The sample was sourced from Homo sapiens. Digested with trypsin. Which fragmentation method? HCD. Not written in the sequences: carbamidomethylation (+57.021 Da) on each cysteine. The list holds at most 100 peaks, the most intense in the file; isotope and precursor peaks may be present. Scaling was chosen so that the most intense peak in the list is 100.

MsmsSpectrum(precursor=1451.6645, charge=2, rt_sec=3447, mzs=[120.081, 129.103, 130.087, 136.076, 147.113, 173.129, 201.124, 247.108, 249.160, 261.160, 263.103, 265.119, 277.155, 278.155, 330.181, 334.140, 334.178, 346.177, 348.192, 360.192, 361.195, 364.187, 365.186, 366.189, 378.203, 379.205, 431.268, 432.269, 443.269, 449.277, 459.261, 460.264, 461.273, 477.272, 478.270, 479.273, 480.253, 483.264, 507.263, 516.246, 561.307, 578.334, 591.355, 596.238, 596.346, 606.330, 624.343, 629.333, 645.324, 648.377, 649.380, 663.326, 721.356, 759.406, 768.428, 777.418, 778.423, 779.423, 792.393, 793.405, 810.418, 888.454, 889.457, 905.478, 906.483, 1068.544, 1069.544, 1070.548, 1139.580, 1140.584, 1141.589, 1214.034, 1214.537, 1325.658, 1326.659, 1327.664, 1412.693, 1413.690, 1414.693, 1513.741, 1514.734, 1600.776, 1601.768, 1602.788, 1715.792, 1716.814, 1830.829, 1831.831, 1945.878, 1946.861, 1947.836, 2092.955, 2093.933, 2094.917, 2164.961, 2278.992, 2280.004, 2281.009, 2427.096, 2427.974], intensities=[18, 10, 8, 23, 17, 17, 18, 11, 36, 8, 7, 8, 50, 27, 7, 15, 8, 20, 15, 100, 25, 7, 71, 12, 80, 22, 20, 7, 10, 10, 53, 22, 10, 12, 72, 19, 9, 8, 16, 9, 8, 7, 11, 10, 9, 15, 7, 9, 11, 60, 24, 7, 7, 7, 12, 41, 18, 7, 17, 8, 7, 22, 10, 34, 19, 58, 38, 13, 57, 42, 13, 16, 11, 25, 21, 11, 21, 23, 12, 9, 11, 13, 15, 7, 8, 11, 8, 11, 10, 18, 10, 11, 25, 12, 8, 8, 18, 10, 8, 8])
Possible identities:
1) LYTVFN[Deamidated]AFDDDSTSWAYQEGILSMK - 99%
Formula: C132H188N28O44S
Calculated mass: 2901.3055 Da
Share of listed intensity explained: 82%
Backbone bonds with an ion: 20 of 24
Taxon: Homo sapiens
Labelled peaks: 147.11 -> y1 | 278.16 -> y2 | 365.19 -> y3 | 478.27 -> y4 | 591.36 -> y5 | 648.38 -> y6 | 777.42 -> y7 | 905.48 -> y8 | 1068.54 -> y9 | 1139.58 -> y10 | 1325.66 -> y11 | 1412.69 -> y12 | 1513.74 -> y13 | 1600.78 -> y14 | 1715.79 -> y15 | 1830.83 -> y16 | 2278.99 -> y20 | 277.16 -> b2 | 378.20 -> b3 | 477.27 -> b4 | 624.34 -> b5 | 129.10 -> y1-18 | 130.09 -> y1-17 | 460.26 -> y4-18 | 759.41 -> y7-18 | 888.45 -> y8-17 | 360.19 -> b3-18 | 459.26 -> b4-18 | 606.33 -> b5-18 | 721.36 -> b6-18 | 792.39 -> b7-18 | 249.16 -> a2 | 449.28 -> a4 | 596.35 -> a5 | 173.13 -> internal TV-28 | 201.12 -> internal TV | 247.11 -> internal YT-18 | 263.10 -> internal FN[Deamidated] | 265.12 -> internal YT | 330.18 -> internal TVF-18 | 334.14 -> internal FN[Deamidated]A | 346.18 -> internal YTV-18 | 348.19 -> internal TVF | 364.19 -> internal YTV | 120.08 -> imm. F | 136.08 -> imm. Y | 361.20 -> b3-18 isotope | 366.19 -> y3 isotope | 379.21 -> b3 isotope | 479.27 -> y4 isotope | 649.38 -> y6 isotope | 778.42 -> y7 isotope | 779.42 -> y7 2nd isotope | 889.46 -> y8-17 isotope | 906.48 -> y8 isotope | 1069.54 -> y9 isotope | 1070.55 -> y9 2nd isotope | 1140.58 -> y10 isotope | 1141.59 -> y10 2nd isotope | 1326.66 -> y11 isotope | 1327.66 -> y11 2nd isotope | 1413.69 -> y12 isotope | 1414.69 -> y12 2nd isotope | 1514.73 -> y13 isotope | 1601.77 -> y14 isotope | 1831.83 -> y16 isotope | 2280.00 -> y20 isotope | 2281.01 -> y20 2nd isotope